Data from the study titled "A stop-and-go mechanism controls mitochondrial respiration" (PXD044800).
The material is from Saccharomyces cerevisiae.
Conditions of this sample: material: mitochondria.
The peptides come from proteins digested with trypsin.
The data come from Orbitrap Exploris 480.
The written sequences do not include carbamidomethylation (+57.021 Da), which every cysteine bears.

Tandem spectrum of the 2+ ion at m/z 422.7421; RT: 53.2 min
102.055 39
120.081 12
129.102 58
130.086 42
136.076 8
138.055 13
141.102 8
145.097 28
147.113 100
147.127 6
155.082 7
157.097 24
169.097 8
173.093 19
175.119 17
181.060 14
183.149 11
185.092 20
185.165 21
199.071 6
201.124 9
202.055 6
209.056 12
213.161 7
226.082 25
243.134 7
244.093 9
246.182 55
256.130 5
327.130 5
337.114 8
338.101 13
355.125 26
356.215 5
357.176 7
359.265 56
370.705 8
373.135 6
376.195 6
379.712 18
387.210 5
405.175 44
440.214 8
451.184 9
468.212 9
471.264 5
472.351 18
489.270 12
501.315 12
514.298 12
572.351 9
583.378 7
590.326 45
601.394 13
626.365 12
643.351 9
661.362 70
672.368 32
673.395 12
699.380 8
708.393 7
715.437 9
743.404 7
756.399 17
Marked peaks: y1+ +K at 147.113 | y2+ +V at 246.182 | y3+ +L at 359.265 | y4+ +I at 472.351 | y5+ +E at 601.394 | y6+ +N at 715.437 | b2+ +EN at 244.093 | b3+ +E at 373.135 | y1-H2O+ at 129.102 | y1-NH3+ at 130.086 | y5-H2O+ at 583.378 | b2-H2O+ at 226.082 | b3-H2O+ at 355.125 | b4-H2O+ at 468.212 | a1+ at 102.055 | NEI internal at 357.176
Likeliest peptide: ENEILVK
P(correct): 99%
Close rivals: none
Mods: none
Chemical formula: C37H65N9O13
From protein: Small ribosomal subunit protein uS14m (MRP2, P10663)
Order taken from the database: none